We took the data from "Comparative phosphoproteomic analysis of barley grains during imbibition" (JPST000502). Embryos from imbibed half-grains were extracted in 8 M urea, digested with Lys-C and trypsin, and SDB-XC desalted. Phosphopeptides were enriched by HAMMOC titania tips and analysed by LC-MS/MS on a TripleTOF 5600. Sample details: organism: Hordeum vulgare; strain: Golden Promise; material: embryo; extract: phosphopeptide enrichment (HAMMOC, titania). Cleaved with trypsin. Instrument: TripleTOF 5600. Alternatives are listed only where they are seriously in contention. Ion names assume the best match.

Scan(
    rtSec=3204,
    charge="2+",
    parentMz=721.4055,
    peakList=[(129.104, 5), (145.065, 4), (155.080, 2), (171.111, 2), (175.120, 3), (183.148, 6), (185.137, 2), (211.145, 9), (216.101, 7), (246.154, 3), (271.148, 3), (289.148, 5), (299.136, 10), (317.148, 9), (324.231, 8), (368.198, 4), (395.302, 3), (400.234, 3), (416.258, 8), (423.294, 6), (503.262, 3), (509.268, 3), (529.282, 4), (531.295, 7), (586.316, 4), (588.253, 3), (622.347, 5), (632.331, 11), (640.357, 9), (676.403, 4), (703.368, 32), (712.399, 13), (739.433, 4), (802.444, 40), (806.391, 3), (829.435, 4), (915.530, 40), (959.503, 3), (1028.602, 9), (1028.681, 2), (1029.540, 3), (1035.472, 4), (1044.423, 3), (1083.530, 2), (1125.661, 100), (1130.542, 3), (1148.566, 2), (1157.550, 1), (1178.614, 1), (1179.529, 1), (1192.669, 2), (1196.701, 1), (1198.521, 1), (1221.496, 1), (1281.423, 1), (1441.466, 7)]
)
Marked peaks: y(1) at 175.120; y(2) at 246.154; y(4) at 416.258; y(5) at 531.295; y(6) at 632.331; y(7) at 703.368; y(8) at 802.444; y(9) at 915.530; y(10) at 1028.602; y(11) at 1125.661; b(3) at 216.101; b(4) at 317.148; b(7) at 640.357; b(8) at 739.433; b(4)-H2O at 299.136; b(6)-H2O at 509.268; b(7)-H2O at 622.347; a(4) at 289.148; precursor-H2O 2+ at 712.399; internal VA at 171.111; internal PI-CO at 183.148; internal PI at 211.145; internal PILV at 423.294
Assignment: SGATPILVATDVAAR
Certainty: 0.99
Mods: none
Chemical formula: C62H108N18O21
Monoisotopic mass: 1440.7936 Da
Error: +1.9 ppm
Matched intensity: 78%
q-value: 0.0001
Stretches of unproven order: S1-A3, V12-A13